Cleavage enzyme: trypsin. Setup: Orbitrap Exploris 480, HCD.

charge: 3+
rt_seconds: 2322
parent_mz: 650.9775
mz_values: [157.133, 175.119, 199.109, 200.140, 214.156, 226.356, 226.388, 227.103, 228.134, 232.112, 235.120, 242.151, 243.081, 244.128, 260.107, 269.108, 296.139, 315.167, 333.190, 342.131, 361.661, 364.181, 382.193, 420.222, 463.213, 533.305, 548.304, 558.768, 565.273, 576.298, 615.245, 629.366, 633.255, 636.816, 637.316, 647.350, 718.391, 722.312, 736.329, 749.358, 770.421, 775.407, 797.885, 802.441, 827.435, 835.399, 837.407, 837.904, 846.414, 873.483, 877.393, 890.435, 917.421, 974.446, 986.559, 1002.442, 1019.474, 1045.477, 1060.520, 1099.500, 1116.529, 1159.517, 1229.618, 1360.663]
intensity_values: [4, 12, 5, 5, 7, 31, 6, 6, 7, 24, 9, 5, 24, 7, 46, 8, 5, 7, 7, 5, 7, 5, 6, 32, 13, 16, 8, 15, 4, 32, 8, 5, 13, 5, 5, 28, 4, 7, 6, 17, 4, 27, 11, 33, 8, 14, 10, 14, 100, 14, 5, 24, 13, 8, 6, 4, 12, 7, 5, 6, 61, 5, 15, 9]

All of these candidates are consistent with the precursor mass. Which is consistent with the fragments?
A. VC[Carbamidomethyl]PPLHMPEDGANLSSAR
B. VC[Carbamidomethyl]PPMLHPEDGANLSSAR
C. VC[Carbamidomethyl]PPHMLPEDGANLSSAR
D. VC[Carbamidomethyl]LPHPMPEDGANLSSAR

The answer is C.

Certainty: 0.99
Peak labels:
175.12 y1
199.11 PE-CO internal
200.14 NL-CO internal
227.10 PE internal
228.13 NL internal
232.11 a2
235.12 PH internal
260.11 b2
269.11 HM internal
296.14 b5^2
333.19 y3
342.13 PED internal
361.66 b6^2
382.19 HML internal
420.22 y4
463.21 PPHM internal
533.31 y5
558.77 y11^2
576.30 PPHML internal
647.35 y6
718.39 y7
722.31 b6
749.36 y14^2
775.41 y8
797.89 y15^2
835.40 b7
837.41 y16-H2O^2
837.90 y16-NH3^2
846.41 y16^2
890.44 y9
917.42 y17-H2O^2
1002.44 y10-NH3
1019.47 y10
1099.50 y11-NH3
1116.53 y11
1229.62 y12
1360.66 y13
Apparently also in the isolation window: TAAALAPASLTSAR [z=2] - b3 244.13, b4 315.17, y8 802.44, y9 873.48, y10 986.56